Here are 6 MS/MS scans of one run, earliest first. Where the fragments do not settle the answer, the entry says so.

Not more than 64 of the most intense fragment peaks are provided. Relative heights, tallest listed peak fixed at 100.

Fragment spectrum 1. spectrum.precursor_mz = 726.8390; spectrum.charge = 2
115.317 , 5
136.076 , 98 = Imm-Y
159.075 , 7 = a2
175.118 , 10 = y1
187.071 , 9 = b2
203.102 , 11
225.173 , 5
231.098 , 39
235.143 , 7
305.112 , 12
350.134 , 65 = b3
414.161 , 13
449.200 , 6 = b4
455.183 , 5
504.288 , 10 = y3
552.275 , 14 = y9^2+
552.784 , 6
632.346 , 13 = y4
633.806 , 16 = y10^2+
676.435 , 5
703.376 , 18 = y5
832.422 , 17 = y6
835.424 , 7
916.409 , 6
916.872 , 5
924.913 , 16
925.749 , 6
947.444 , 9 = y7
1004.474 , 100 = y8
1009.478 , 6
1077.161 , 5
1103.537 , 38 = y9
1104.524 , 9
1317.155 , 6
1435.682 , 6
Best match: DAYVGDEAQSK[GG]R [0.99]
Mods: a diglycine remnant of ubiquitin on K11
Precursor mass error: -0.4 ppm
Matched intensity: 71%

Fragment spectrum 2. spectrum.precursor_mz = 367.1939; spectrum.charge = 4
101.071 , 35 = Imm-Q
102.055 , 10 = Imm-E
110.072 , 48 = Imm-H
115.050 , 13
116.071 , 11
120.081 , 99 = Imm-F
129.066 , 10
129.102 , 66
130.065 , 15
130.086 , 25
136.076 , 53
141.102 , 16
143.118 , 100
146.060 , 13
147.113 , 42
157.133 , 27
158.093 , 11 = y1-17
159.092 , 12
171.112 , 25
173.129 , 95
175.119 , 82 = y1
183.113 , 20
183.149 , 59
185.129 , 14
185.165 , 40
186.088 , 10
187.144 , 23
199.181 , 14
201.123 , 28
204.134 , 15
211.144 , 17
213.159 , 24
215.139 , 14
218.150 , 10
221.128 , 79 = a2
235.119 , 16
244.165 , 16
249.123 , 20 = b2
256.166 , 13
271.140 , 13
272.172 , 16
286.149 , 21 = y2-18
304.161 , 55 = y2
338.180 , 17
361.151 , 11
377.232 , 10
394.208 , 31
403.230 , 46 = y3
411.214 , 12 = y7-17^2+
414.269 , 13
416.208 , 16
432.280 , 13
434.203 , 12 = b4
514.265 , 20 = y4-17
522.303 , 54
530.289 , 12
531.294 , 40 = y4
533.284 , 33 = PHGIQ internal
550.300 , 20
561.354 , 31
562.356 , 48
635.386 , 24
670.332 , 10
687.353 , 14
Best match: TFQGPPHGIQVER [0.99]
Mods: none
Precursor mass error: -0.6 ppm
Matched intensity: 34%

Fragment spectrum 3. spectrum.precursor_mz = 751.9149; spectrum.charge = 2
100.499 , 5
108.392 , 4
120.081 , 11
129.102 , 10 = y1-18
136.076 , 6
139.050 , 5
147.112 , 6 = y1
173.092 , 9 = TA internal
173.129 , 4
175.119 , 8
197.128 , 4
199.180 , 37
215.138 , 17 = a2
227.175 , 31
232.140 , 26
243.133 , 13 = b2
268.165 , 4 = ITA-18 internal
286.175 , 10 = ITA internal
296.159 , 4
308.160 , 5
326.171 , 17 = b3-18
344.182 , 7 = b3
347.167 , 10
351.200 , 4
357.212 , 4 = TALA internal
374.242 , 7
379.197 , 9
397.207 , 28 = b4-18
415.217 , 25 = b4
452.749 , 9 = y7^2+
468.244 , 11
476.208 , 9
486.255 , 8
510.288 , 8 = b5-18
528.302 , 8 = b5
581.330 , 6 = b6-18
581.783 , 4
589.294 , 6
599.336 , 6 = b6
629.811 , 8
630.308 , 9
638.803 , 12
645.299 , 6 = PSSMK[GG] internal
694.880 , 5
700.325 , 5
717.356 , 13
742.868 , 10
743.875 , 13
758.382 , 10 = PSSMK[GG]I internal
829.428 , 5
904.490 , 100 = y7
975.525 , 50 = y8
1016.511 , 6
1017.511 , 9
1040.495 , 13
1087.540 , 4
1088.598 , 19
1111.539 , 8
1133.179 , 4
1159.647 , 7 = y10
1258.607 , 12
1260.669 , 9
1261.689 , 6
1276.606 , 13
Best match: EITALAPSSMK[GG]IK [0.98]
Mods: a diglycine remnant of ubiquitin on K11
Precursor mass error: -1.4 ppm
Matched intensity: 48%

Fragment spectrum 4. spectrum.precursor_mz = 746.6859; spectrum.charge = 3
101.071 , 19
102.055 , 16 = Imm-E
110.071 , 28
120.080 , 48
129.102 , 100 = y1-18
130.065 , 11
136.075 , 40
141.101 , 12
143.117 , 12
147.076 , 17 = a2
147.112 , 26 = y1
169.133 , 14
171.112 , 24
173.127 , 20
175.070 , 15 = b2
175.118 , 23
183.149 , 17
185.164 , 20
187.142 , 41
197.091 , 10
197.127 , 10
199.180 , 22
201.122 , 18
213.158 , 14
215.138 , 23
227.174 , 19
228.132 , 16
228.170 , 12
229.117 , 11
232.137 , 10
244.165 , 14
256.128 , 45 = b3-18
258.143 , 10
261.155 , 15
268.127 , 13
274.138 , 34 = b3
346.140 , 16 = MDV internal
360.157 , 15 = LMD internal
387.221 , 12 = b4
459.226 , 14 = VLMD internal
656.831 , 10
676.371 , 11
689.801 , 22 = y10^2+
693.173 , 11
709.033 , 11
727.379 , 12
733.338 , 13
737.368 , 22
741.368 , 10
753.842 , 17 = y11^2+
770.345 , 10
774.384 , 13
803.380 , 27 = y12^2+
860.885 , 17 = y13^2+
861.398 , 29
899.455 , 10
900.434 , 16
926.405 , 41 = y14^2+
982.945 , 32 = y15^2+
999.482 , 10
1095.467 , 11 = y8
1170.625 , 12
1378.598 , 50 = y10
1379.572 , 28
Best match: SSVLMDVKPWDDETDMK[GG]K [0.95]
Mods: a diglycine remnant of ubiquitin on K17
Precursor mass error: +0.6 ppm
Matched intensity: 40%

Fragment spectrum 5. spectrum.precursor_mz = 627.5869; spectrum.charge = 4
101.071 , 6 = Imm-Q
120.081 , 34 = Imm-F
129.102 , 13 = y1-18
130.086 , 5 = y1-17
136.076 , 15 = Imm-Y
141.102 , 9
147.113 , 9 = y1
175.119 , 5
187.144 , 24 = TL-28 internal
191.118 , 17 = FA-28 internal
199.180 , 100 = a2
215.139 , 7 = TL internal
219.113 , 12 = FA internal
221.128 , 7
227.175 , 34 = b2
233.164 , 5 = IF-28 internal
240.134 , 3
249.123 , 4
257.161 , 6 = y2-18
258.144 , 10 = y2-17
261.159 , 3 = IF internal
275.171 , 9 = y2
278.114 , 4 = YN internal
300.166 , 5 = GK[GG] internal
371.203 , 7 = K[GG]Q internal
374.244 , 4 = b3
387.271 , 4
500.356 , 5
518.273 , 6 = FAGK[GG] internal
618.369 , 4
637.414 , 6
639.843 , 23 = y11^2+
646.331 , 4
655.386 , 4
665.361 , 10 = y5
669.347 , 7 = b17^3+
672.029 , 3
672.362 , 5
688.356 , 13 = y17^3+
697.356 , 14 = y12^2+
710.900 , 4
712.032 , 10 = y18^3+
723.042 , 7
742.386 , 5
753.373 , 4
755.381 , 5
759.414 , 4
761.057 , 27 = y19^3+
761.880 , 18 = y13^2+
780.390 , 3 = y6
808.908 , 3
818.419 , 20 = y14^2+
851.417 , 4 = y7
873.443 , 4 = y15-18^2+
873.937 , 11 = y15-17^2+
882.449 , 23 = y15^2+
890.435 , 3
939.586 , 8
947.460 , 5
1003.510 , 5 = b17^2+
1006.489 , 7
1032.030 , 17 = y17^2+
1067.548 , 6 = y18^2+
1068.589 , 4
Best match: LIFAGK[GG]QLEDGRTLADYNIQK [0.99]
Mods: a diglycine remnant of ubiquitin on K6
Precursor mass error: +0.2 ppm
Matched intensity: 82%

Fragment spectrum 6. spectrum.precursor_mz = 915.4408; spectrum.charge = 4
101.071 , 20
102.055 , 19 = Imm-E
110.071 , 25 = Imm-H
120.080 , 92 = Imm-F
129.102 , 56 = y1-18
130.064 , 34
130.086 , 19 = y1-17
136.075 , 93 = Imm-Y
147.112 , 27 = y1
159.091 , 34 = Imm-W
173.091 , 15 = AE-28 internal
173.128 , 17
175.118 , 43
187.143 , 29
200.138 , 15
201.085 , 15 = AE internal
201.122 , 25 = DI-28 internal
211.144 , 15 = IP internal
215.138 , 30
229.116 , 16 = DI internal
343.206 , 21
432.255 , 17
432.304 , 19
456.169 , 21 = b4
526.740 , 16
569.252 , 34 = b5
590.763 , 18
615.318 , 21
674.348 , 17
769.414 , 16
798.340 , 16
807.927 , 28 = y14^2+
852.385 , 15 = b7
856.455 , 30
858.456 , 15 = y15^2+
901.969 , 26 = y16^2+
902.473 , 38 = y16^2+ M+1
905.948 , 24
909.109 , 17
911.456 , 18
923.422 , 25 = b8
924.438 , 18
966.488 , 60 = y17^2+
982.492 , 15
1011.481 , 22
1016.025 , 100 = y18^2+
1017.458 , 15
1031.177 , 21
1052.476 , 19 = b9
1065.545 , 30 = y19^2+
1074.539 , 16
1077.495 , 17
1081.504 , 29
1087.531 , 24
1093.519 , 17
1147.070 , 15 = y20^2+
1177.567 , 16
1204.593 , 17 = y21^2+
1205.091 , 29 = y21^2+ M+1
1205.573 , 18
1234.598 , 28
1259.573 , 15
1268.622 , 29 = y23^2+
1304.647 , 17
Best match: NPEDIPWAEAGADYVVESTGVFTDKDK[GG]AAAHLK [0.45]; alternatively NPEDIPWAEAGADYVVESTGVFTDK[GG]DKAAAHLK [0.30]; alternatively NPEDIPWAEAGADYVVESTGVFTDKDKAAAHLK[GG] [0.15]

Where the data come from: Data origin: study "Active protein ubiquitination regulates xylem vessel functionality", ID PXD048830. Species: Arabidopsis thaliana. Sample details: material: seedling; treatment: dexamethasone (DEX); dose: 10 uM; time: 6 h; medium: Murashige and Skoog medium; extract: ubiquitin remnant (K-ε-GG) peptide immunoprecipitation. Digest: trypsin. MS2 spectra: HCD, acquired on Q Exactive Plus.